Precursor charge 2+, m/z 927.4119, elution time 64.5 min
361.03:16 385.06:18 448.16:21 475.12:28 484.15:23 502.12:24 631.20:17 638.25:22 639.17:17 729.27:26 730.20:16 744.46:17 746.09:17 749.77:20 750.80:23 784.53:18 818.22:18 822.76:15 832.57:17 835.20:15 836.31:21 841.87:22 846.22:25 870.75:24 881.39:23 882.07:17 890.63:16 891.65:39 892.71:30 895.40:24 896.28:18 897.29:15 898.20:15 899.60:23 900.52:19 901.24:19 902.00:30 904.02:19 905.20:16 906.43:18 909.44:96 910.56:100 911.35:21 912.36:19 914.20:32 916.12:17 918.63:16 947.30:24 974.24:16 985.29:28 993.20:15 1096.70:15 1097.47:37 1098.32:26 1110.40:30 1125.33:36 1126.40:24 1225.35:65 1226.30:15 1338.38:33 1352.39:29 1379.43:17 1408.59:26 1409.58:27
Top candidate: (+42.01)-MQTVQVDEDQYNWR
Chance of being right: 90%
Chemical formula: C79H116N22O28S
Mass error: +2.3 ppm
Bond coverage: 6 of 13
Neutral mass: 1852.809 Da
Residues whose order the peaks leave open: M1-V4, Q5-V6, D7-E8, D9-Q10, W13-R14
Peak labels: y2 (361.03) | b3-H2O (385.06) | y3 (475.12) | b4-H2O (484.15) | b4 (502.12) | y4 (638.25) | b6 (729.27) | b6 13C (730.20) | y6 (881.39) | y8 (1125.33) | y8 13C (1126.40) | y10 (1352.39) | b11 (1379.43)

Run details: Untargeted LC-MS runs of samples labelled Opuntia (prickly pear cactus), in two groups coded E and EndoR that were acquired on different occasions. The enzyme used for digestion was trypsin. Fragmentation used: CID. Fragment tolerance: 0.5 m/z.